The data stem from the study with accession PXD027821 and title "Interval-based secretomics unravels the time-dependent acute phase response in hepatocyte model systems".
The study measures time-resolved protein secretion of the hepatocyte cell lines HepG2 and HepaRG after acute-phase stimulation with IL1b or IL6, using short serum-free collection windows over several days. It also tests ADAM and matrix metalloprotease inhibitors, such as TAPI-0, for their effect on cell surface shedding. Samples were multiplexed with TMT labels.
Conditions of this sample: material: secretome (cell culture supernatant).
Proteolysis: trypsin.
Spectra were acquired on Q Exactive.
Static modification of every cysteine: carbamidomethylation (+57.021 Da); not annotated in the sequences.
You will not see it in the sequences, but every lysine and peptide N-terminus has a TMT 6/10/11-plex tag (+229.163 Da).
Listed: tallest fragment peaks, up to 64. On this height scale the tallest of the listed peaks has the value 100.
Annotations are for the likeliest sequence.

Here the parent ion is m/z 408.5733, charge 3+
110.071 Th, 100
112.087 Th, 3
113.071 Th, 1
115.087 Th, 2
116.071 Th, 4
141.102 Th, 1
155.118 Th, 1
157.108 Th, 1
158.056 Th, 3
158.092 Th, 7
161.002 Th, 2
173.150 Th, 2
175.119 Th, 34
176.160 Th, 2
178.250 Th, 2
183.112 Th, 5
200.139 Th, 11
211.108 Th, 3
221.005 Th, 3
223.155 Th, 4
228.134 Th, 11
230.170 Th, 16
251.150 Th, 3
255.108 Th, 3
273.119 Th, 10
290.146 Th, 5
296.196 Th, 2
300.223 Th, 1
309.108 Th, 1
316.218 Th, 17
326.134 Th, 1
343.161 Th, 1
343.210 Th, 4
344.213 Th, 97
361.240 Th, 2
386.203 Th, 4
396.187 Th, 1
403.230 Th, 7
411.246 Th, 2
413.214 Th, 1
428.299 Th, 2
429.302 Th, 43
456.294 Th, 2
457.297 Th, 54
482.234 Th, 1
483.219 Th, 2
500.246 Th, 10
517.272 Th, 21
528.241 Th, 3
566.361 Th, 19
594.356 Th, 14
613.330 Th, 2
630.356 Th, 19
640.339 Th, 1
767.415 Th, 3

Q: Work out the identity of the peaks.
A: 175.119 = y1 | 290.146 = y2 | 403.230 = y3 | 517.272 = y4 | 630.356 = y5 | 767.415 = y6 | 344.213 = b1 | 457.297 = b2 | 594.356 = b3 | 411.246 = b5(2+) | 157.108 = y1-H2O | 158.092 = y1-NH3 | 273.119 = y2-NH3 | 386.203 = y3-NH3 | 500.246 = y4-NH3 | 613.330 = y5-NH3 | 316.218 = a1 | 429.302 = a2 | 566.361 = a3 | 200.139 = int(LN-CO) | 223.155 = int(IH-CO) | 228.134 = int(LN) | 251.150 = int(IH) | 343.161 = int(NLD) | 110.071 = imm. H | 112.087 = imm. R-NH3 | 230.170 = whole tag

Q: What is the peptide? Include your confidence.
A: NIHLNLDR [very high]